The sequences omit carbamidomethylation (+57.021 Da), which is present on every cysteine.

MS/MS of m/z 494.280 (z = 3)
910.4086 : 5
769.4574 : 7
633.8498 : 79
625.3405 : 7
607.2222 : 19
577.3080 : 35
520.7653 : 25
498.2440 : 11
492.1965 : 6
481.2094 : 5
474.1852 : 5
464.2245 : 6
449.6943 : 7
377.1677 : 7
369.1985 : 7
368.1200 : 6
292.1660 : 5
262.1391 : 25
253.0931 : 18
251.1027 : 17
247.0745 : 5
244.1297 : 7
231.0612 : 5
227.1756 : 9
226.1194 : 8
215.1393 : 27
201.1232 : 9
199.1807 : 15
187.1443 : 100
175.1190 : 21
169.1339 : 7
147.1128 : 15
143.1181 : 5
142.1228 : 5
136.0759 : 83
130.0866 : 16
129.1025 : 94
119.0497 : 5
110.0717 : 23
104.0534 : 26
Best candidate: TIILLTGRDEGHR (high, 99%)
Modified residues: none | Chemical formula: C63H109N21O20 | Theoretical neutral mass: 1479.8158 Da | Backbone bonds with an ion: 7 of 12 | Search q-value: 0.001 | Termini: one end was not made by the enzyme
Assigned peaks: 110.0717 [Imm-H] | 175.1190 [y1] | 187.1443 [a2] | 199.1807 [int II-CO] | 215.1393 [b2] | 227.1756 [int II] | 369.1985 [y3] | 464.2245 [y8++] | 498.2440 [y4] | 520.7653 [y9++] | 577.3080 [y10++] | 625.3405 [y11-NH3++] | 633.8498 [y11++] | 910.4086 [y8-NH3]

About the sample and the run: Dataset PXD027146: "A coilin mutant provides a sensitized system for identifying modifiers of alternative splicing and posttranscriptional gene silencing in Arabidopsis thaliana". Species of origin: Arabidopsis thaliana. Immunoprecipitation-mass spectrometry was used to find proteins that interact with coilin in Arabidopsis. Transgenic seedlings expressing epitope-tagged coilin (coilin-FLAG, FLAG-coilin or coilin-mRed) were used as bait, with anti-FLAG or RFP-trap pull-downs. Conditions of this sample: strain: Col-0; material: seedlings; time: 2 weeks old. Protease: trypsin. Run on Q Exactive, fragmented with HCD.